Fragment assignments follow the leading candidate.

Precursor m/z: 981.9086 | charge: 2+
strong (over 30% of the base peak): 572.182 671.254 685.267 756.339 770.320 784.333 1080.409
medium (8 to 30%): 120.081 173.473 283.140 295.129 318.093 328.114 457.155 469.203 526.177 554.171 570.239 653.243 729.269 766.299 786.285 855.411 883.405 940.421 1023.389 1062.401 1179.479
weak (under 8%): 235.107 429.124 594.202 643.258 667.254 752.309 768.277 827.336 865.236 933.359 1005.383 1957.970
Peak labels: 295.129 (y(2) +FE), 1023.389 (y(9)), 1080.409 (y(10) +G), 1179.479 (y(11) +V), 570.239 (b(5)), 685.267 (b(6) +D), 784.333 (b(7) +V), 883.405 (b(8) +V), 940.421 (b(9) +G), 594.202 (y(5)-H2O), 1005.383 (y(9)-H2O), 1062.401 (y(10)-H2O), 667.254 (b(6)-H2O), 756.339 (a(7)), 855.411 (a(8)), 283.140 (int. PGQ), 318.093 (int. SDD), 328.114 (int. PDD), 457.155 (int. PDDE), 572.182 (int. PDDED), 671.254 (int. PDDEDV), 120.081 (imm F)
Proposed peptide: LPDDEDVVGPGQESDDFE
Probability correct: 0.90
Modified residues: none
Molecular formula: C82H119N19O37
Theoretical neutral mass: 1961.8014 Da
Error: +0.6 ppm
Intensity explained: 71%
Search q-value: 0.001
Residues whose order the peaks leave open: L1-E5, P10-D16, F17-E18

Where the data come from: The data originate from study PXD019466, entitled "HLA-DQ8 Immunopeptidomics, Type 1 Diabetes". Taxon: Homo sapiens. The sample: material: B lymphoblastoid cells (EBV-transformed), HLA-DQ8 immunopurified peptides; extract: anti-HLA-DQ immunoaffinity, acid elution. The peptides were analyzed without enzymatic digestion. Spectra were acquired on Orbitrap Fusion.